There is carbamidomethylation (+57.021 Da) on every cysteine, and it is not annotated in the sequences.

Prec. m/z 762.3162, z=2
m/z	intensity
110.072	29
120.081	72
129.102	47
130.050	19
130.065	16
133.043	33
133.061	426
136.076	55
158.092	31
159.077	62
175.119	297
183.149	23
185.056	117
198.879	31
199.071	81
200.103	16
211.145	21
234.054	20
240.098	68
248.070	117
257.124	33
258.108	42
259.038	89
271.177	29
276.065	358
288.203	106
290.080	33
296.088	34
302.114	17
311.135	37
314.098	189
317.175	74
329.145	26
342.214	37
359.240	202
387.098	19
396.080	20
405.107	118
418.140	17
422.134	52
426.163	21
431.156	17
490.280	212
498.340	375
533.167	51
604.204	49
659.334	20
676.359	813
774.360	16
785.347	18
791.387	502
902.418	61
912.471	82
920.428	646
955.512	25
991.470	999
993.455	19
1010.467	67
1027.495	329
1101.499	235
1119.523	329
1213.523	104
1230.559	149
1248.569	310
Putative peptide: DCEQAEDWMAIR [very strong]
Molecular formula: C62H94N18O23S2
Monoisotopic mass: 1522.6181 Da
Explained intensity: 67%
Cleavages seen: 10 of 11
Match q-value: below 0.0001
Protein match: Spectrin alpha chain (A0A5K4F8H0)
Residues: 1400-1411
Organism: Schistosoma mansoni
Measured neutral mass: 1522.618 Da
What each peak is: 175.119 y1+, 288.203 y2+, 359.240 y3+, 490.280 y4+, 676.359 y5+, 791.387 y6+, 920.428 y7+, 991.470 y8+, 1119.523 y9+, 1248.569 y10+, 276.065 b2+, 405.107 b3+, 533.167 b4+, 604.204 b5+, 158.092 y1-NH3+, 271.177 y2-NH3+, 342.214 y3-NH3+, 659.334 y5-NH3+, 774.360 y6-NH3+, 902.418 y7-H2O+, 1230.559 y10-H2O+, 387.098 b3-H2O+, 248.070 a2+, 200.103 internal QA, 240.098 internal EQ-H2O, 258.108 internal EQ, 290.080 internal CE, 302.114 internal DW, 311.135 internal EQA-H2O, 329.145 internal EQA, 418.140 internal CEQ, 431.156 internal EDW, 133.043 immonium C(cam)

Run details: The sample material stems from Schistosoma mansoni. The sample: material: esophageal fragment; time: adult, 45 days after mouse infection. Peptides were produced with trypsin as the protease.